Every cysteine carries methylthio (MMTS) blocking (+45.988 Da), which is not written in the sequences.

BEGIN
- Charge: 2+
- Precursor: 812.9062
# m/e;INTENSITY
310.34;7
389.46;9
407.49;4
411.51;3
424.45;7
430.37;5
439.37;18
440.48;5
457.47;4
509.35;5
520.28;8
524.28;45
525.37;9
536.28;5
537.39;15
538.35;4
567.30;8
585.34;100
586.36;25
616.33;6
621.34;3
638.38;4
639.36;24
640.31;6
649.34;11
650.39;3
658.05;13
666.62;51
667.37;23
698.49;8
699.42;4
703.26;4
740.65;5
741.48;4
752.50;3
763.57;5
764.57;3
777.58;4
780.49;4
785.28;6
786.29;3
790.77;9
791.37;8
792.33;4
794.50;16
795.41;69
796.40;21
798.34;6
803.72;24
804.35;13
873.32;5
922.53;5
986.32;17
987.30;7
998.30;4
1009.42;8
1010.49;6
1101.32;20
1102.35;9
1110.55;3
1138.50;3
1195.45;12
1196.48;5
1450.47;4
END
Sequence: YEHGESLGIN(deam)HVLR (98%)
Mods: deamidation on N10
Molecular formula: C71H109N21O23
Monoisotopic mass: 1623.8005 Da
Error: -1.6 ppm
Bonds covered: 9 of 13
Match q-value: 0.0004
Source protein: Uncharacterized protein (BEMITA_LOCUS8091, A0A9P0AEW0)
Location: 67-80
Organism: Bemisia tabaci
Measured neutral mass: 1623.798 Da
Residues the ladder does not order: Y1-E2, L7-G8, H11-L13
Fragment annotation:
mz,ion
524.28,y4
525.37,y4 iso1
621.34,y5-H2O
639.36,y5
640.31,y5 iso1
666.62,y12++
703.26,b6
752.50,y6
791.37,y7-H2O
798.34,b7-H2O
803.72,p-H2O++
873.32,b8
922.53,y8
986.32,b9
987.30,b9 iso1
1009.42,y9
1010.49,y9 iso1
1101.32,b10
1102.35,b10 iso1
1138.50,y10
1195.45,y11
1196.48,y11 iso1
1450.47,b13

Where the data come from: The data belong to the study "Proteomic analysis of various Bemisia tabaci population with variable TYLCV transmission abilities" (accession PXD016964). The biological source of the sample is Bemisia tabaci. Experimental condition: material: whole adult insects; medium: cotton seedlings. The protease here was trypsin. Instrument of acquisition: LTQ Orbitrap Velos. Low-resolution MS/MS; allow 0.5 m/z on fragment masses.